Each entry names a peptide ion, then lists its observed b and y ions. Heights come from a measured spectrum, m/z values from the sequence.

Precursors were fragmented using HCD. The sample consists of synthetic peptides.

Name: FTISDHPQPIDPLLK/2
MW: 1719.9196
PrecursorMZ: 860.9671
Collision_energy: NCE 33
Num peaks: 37
147.113 24 y1
249.123 11 b2
260.197 43 y2
362.207 1 b3
373.281 6 y3
449.239 2 b4
463.722 2 b8 2+
470.334 100 y4
510.808 1 y9 2+
512.248 2 b9 2+
564.266 5 b5
568.790 1 b10 2+
579.338 3 y10 2+
585.361 8 y5
626.304 6 b11 2+
674.830 4 b12 2+
680.367 2 y12 2+
698.445 1 y6
701.325 32 b6
736.909 3 y13 2+
787.433 1 y14 2+
787.914 1 b14 2+
795.497 23 y7
798.378 4 b7
923.556 1 y8
926.437 24 b8
1020.609 32 y9
1023.489 2 b9
1136.573 12 b10
1157.668 4 y10
1251.600 71 b11
1272.695 2 y11
1348.653 2 b12
1359.727 3 y12
1461.737 15 b13
1472.811 1 y13
1574.821 5 b14

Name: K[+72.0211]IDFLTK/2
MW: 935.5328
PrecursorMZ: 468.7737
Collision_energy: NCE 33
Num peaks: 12
147.113 43 y1
248.160 82 y2
312.174 1 y5 2+
314.207 20 b2
361.245 26 y3
429.234 36 b3
508.313 30 y4
576.303 14 b4
623.340 100 y5
689.387 2 b5
736.424 51 y6
790.435 1 b6

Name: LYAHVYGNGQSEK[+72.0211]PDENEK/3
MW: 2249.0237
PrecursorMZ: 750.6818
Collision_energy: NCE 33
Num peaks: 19
147.113 14 y1
276.155 5 y2
366.164 16 y6 2+
390.198 8 y3
485.251 12 b4
488.238 4 b9 2+
519.241 13 y4
584.319 22 b5
634.268 10 y5
731.321 100 y6
747.382 13 b6
918.447 11 b8
931.437 17 y7
975.468 9 b9
1052.466 6 b18 2+
1060.479 9 y8
1103.527 7 b10
1147.511 18 y9
1319.601 10 b12

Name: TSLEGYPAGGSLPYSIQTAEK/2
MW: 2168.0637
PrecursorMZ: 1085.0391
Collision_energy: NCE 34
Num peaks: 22
147.113 7 y1
189.087 5 b2
276.155 4 y2
302.171 4 b3
347.193 9 y3
431.214 4 b4
448.240 14 y4
488.235 7 b5
576.299 20 y5
651.298 6 b6
689.383 11 y6
759.894 6 y15 2+
776.415 17 y7
939.478 4 y8
1036.531 100 y9
1149.615 12 y10
1236.647 8 y11
1293.668 8 y12
1350.690 22 y13
1421.727 11 y14
1518.780 80 y15
1738.865 3 y17